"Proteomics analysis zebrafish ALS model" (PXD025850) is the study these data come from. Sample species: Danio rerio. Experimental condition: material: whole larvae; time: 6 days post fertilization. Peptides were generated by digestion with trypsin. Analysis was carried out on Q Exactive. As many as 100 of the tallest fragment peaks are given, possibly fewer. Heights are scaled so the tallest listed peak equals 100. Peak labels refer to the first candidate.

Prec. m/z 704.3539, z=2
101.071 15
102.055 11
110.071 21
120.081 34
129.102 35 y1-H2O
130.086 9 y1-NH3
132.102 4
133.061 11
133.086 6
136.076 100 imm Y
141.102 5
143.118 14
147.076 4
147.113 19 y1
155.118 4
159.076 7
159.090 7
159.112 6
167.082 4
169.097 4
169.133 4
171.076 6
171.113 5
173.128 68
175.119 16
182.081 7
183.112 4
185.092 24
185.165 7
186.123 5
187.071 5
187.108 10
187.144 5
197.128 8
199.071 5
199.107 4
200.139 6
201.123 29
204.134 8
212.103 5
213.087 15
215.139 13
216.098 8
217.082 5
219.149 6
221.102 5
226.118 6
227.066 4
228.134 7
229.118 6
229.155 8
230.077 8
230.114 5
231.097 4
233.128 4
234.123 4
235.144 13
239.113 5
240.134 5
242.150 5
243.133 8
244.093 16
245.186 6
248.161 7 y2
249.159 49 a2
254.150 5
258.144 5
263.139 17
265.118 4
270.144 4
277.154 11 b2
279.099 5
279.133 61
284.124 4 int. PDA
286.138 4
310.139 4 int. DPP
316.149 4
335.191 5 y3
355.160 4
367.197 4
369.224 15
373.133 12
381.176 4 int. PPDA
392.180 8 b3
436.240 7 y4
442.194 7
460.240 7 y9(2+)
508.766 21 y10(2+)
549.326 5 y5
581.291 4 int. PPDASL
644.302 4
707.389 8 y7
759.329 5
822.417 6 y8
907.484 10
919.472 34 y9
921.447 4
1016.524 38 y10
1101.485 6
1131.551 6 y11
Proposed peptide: LYDPPDASLTSTK
Match confidence: secure, 99%
PTMs: none
Precursor mass error: +0.2 ppm
Intensity explained: 35%
Stretches of unproven order: L1-Y2, A7-S8